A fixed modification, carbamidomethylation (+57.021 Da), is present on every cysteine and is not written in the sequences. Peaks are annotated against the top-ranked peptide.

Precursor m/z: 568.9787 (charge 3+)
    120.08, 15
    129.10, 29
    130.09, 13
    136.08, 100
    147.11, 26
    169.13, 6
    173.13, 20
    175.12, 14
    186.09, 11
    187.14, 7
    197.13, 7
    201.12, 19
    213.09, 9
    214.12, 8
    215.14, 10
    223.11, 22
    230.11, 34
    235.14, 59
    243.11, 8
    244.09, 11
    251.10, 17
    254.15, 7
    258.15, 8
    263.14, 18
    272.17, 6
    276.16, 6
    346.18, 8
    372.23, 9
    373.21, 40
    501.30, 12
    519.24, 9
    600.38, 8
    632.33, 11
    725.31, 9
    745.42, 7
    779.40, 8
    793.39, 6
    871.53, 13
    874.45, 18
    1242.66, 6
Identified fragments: 129.10 = y1-H2O; 130.09 = y1-NH3; 136.08 = imm. Y; 147.11 = y1; 173.13 = a2; 186.09 = int(QG); 187.14 = int(TI-CO); 197.13 = int(TI-H2O); 201.12 = b2; 214.12 = int(VN); 215.14 = int(TI); 223.11 = int(SY-CO); 235.14 = int(YV-CO); 244.09 = int(NE); 251.10 = int(SY); 258.15 = y2-H2O; 263.14 = int(YV); 276.16 = y2; 346.18 = b3-H2O; 373.21 = y3; 501.30 = y4; 600.38 = y5; 871.53 = y8; 1242.66 = y11
Possible identities:
1) ISYVNEQGTIVKPEK - 99%
Mods: none
Chemical formula: C76H125N19O25
Calculated mass: 1703.9094 Da
Error: +2.9 ppm
Share of listed intensity explained: 73%
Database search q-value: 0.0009
Protein match: Probable UDP-N-acetylglucosamine pyrophosphorylase (C36A4.4, Q18493)
Location: 358-372
Measured neutral mass: 1703.914 Da

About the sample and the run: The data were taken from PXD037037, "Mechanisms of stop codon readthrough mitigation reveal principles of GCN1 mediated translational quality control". Organisms in this study: Caenorhabditis elegans and Homo sapiens. The digesting enzyme was trypsin. Spectra were acquired by HCD fragmentation; the instrument was Q Exactive HF.